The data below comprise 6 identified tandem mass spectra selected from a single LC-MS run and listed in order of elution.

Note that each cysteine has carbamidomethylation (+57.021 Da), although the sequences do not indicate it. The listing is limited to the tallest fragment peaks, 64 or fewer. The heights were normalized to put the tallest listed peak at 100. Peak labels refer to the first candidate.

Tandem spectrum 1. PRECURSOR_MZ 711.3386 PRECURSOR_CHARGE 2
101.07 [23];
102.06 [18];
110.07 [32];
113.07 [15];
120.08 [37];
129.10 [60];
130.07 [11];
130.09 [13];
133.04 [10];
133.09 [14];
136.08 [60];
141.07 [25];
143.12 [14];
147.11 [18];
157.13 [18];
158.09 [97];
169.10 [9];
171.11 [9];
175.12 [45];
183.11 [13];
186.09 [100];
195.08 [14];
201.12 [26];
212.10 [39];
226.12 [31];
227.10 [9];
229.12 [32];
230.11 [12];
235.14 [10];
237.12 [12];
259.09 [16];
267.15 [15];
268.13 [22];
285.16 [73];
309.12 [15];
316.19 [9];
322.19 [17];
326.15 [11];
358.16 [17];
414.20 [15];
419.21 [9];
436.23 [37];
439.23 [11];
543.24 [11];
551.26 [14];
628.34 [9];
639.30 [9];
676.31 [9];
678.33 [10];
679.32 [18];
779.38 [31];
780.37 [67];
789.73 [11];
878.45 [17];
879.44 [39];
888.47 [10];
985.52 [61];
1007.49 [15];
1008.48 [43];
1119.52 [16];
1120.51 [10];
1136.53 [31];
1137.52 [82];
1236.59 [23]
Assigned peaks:
  175.12 y1
  322.19 y2
  436.23 y3
  551.26 y4
  679.32 y5
  780.37 y6
  879.44 y7
  1008.48 y8
  1137.52 y9
  1236.59 y10
  186.09 b2
  285.16 b3
  414.20 b4
  543.24 b5
  419.21 y3-NH3
  1119.52 y9-H2O
  267.15 b3-H2O
  268.13 b3-NH3
  158.09 a2
  143.12 internal AV-CO
  171.11 internal AV
  183.11 internal VT-H2O
  201.12 internal VT
  212.10 internal TQ-H2O
  229.12 internal VE
  230.11 internal TQ
  259.09 internal EE
  358.16 internal VEE
  101.07 Q immonium
  102.06 E immonium
  120.08 F immonium
Peptide candidates: {"NAVEEVTQN[Deamidated]NFR": "almost certain"}

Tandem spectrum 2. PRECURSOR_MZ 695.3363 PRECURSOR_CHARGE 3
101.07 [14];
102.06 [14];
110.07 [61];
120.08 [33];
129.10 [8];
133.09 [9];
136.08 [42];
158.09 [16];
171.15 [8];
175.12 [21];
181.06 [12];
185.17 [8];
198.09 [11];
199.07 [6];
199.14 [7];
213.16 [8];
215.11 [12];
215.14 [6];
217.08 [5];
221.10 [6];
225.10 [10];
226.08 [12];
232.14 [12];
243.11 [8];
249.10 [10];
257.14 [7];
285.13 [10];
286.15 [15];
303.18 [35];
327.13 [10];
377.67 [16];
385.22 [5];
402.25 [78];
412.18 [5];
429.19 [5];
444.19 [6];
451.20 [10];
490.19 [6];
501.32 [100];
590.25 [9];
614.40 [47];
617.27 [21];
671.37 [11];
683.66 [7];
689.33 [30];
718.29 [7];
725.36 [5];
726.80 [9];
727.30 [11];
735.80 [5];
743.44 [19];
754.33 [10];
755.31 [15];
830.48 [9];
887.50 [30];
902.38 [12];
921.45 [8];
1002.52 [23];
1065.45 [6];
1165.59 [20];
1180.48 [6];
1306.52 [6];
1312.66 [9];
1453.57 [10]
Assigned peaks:
  175.12 y1
  232.14 y2
  303.18 y3
  402.25 y4
  501.32 y5
  614.40 y6
  743.44 y7
  830.48 y8
  887.50 y9
  1002.52 y10
  1165.59 y11
  1312.66 y12
  725.36 y13^2
  921.45 y16^2
  243.11 b2
  735.80 b12^2
  158.09 y1-NH3
  286.15 y3-NH3
  385.22 y4-NH3
  225.10 b2-H2O
  226.08 b2-NH3
  327.13 b3-NH3
  490.19 b4-NH3
  617.27 b5-H2O
  754.33 b6-H2O
  755.31 b6-NH3
  377.67 b6-H2O^2
  902.38 b7-NH3
  451.20 b7-H2O^2
  1065.45 b8-NH3
  1180.48 b9-NH3
  590.25 b9-H2O^2
  1453.57 b12-NH3
  726.80 b12-H2O^2
  101.07 a1
  215.11 a2
  689.33 p-H2O^3
  171.15 internal VV-CO
  185.17 internal IV-CO
  199.07 internal SE-H2O
  199.14 internal VV
  213.16 internal IV
  217.08 internal SE
  257.14 internal HF-CO
  285.13 internal HF
  429.19 internal YQH
  102.06 E immonium
  110.07 H immonium
  120.08 F immonium
  136.08 Y immonium
  727.30 b12-H2O^2 iso1
Peptide candidates: {"QNTYQHFYDGSEIVVAGR": "almost certain"}

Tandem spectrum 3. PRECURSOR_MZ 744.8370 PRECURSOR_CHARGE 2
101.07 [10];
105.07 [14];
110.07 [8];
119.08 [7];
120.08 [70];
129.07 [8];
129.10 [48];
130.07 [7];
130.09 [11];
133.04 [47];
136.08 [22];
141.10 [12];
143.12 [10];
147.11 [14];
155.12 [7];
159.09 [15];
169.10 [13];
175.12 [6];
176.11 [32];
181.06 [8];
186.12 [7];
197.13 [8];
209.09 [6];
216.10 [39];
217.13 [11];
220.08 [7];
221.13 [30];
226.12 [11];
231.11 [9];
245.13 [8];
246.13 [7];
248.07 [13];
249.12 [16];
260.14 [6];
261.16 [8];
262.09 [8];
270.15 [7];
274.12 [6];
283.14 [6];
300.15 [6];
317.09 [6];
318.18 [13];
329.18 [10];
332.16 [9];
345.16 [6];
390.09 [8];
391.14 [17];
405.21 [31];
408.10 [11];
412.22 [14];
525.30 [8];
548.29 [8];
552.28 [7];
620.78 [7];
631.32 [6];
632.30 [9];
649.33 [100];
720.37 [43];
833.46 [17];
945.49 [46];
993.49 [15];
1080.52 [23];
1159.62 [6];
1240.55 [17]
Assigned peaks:
  147.11 y1
  261.16 y2
  318.18 y3
  405.21 y4
  552.28 y5
  649.33 y6
  720.37 y7
  833.46 y8
  993.49 y9
  1080.52 y10
  1240.55 y11
  620.78 y11^2
  249.12 b2
  129.10 y1-H2O
  130.09 y1-NH3
  631.32 y6-H2O
  632.30 y6-NH3
  231.11 b2-H2O
  391.14 b3-H2O
  221.13 a2
  141.10 internal AP-CO
  169.10 internal AP
  217.13 internal PF-CO
  220.08 internal CS-CO
  245.13 internal PF
  246.13 internal CL-CO
  248.07 internal CS
  262.09 internal TC
  274.12 internal CL
  332.16 internal PFS
  345.16 internal CLA
  390.09 internal CSC-H2O
  408.10 internal CSC
  120.08 F immonium
  133.04 C(cam) immonium
Peptide candidates: {"FTCSCLAPFSGNK": "almost certain"}

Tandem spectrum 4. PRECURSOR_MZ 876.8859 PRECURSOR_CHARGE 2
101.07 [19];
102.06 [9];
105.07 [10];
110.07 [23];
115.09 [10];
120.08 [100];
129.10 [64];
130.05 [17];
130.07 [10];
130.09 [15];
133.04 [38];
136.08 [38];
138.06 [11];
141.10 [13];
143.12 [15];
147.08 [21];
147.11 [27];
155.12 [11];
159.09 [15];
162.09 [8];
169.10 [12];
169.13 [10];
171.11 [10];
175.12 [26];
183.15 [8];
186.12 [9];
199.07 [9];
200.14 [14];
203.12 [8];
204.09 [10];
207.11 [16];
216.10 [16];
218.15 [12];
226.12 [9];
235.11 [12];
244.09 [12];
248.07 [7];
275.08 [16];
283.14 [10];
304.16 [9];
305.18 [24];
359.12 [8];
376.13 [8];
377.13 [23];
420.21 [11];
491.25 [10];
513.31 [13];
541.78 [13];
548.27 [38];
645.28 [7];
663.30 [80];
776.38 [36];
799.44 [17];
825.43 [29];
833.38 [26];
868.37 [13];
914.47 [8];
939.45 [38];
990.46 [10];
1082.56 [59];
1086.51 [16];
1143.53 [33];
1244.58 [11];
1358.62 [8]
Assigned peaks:
  147.11 y1
  218.15 y2
  305.18 y3
  420.21 y4
  491.25 y5
  548.27 y6
  663.30 y7
  776.38 y8
  939.45 y9
  1086.51 y10
  1143.53 y11
  1244.58 y12
  1358.62 y13
  235.11 b2
  129.10 y1-H2O
  130.09 y1-NH3
  200.14 y2-H2O
  645.28 y7-H2O
  377.13 b3-H2O
  207.11 a2
  868.37 p-NH3^2
  216.10 internal NT
  244.09 internal N[Deamidated]GA
  248.07 internal SC
  275.08 internal CN
  359.12 internal N[Deamidated]GAD
  376.13 internal CNT
  120.08 F immonium
  133.04 C(cam) immonium
  136.08 Y immonium
Peptide candidates: {"FSCNTGFYLN[Deamidated]GADSAK": "almost certain"}

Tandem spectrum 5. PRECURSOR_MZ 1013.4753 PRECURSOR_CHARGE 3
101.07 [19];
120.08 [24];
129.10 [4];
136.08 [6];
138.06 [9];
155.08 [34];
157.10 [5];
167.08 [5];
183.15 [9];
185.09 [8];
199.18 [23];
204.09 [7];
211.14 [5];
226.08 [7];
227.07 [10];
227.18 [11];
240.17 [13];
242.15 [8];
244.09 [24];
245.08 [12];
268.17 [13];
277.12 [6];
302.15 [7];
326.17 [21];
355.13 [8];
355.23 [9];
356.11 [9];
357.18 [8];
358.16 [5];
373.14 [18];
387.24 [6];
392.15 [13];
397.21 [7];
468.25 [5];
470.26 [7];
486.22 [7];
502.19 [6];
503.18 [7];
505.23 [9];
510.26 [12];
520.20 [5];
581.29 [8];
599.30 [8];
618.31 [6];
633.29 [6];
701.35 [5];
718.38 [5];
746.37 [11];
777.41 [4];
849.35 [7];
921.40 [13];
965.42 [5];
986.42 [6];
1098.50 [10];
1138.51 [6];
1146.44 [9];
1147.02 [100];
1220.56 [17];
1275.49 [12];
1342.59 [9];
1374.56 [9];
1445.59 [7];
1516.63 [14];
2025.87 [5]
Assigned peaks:
  849.35 y7
  986.42 y8
  1146.44 y9
  1275.49 y10
  1374.56 y11
  1445.59 y12
  1516.63 y13
  921.40 y16^2
  2025.87 y18
  1098.50 y20^2
  1147.02 y21^2
  1220.56 y22^2
  1342.59 y24^2
  227.18 b2
  355.23 b3
  470.26 b4
  599.30 b5
  746.37 b6
  1138.51 y21-NH3^2
  581.29 b5-H2O
  199.18 a2
  718.38 a6
  155.08 internal PG
  157.10 internal PS-CO
  167.08 internal PS-H2O
  183.15 internal IP-CO
  185.09 internal PS
  211.14 internal IP
  227.07 internal DE-H2O
  242.15 internal LQ
  244.09 internal QD
  245.08 internal DE
  268.17 internal PGI
  277.12 internal EF
  302.15 internal FPG
  326.17 internal PLD
  355.13 internal QDE-H2O
  357.18 internal LQD
  373.14 internal QDE
  392.15 internal DEF
  397.21 internal PLDA
  468.25 internal PLDAA
  486.22 internal LQDE
  510.26 internal PSPLD
  520.20 internal QDEF
  101.07 Q immonium
  120.08 F immonium
Peptide candidates: {"LLQDEFPGIPSPLDAAVECHRGECQAE": "almost certain"}

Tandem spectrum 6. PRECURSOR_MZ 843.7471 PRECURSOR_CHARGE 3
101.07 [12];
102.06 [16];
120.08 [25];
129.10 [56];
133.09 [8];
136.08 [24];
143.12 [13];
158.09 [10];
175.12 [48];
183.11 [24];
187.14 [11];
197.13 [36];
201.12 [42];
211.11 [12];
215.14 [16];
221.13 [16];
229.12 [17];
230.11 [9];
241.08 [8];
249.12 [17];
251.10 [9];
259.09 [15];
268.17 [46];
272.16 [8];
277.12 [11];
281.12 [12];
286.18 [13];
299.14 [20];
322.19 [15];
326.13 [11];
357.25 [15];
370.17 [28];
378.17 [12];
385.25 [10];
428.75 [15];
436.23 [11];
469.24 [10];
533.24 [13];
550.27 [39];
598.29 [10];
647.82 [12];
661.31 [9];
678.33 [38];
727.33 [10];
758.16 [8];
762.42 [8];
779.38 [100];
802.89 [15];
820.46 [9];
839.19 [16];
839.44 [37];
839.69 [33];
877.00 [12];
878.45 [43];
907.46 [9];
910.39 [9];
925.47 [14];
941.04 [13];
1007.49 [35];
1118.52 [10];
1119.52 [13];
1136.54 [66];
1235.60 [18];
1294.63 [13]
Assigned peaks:
  175.12 y1
  322.19 y2
  436.23 y3
  550.27 y4
  678.33 y5
  779.38 y6
  878.45 y7
  1007.49 y8
  1136.54 y9
  1235.60 y10
  802.89 y14^2
  215.14 b2
  286.18 b3
  385.25 b4
  925.47 b8
  1294.63 b12
  158.09 y1-NH3
  661.31 y5-NH3
  1118.52 y9-H2O
  1119.52 y9-NH3
  197.13 b2-H2O
  268.17 b3-H2O
  907.46 b8-H2O
  187.14 a2
  357.25 a4
  183.11 internal VT-H2O
  201.12 internal VT
  211.11 internal VE-H2O
  221.13 internal TF-CO
  229.12 internal VE
  230.11 internal TQ
  241.08 internal EE-H2O
  249.12 internal TF
  259.09 internal EE
  272.16 internal TAV
  277.12 internal FE
  281.12 internal PSN-H2O
  299.14 internal PSN
  370.17 internal PSNA
  378.17 internal TFE
  469.24 internal PSNAV
  598.29 internal PSNAVE
  101.07 Q immonium
  102.06 E immonium
  120.08 F immonium
  136.08 Y immonium
Peptide candidates: {"LTAVTFEYPSNAVEEVTQNNFR": "almost certain"}

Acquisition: organism=Homo sapiens. The study characterizes chondroitin sulfate linkage and heavy-chain cross-linkage region glycopeptides of the inter-alpha-trypsin inhibitor complex (bikunin) from human plasma, urine and cerebrospinal fluid. Tryptic glycopeptides were enriched by strong anion exchange with stepwise NaCl elution, partially depolymerized with chondroitinase ABC, and analyzed by LC-MS/MS under varying HCD conditions, including sodium adduct analysis and beta elimination. Trypsin digestion, strong anion exchange enrichment with 0.4/0.8/1.6 M NaCl elution, chondroitinase ABC partial depolymerization; LC-MS/MS with HCD on Q Exactive (some on Orbitrap Fusion); variable collision energy and sodium adducts. Experimental condition: material: plasma; extract: strong anion exchange eluate, 1.6 M NaCl, chondroitinase ABC; method: Q Exactive, HCD. Note that fragmentation was by HCD.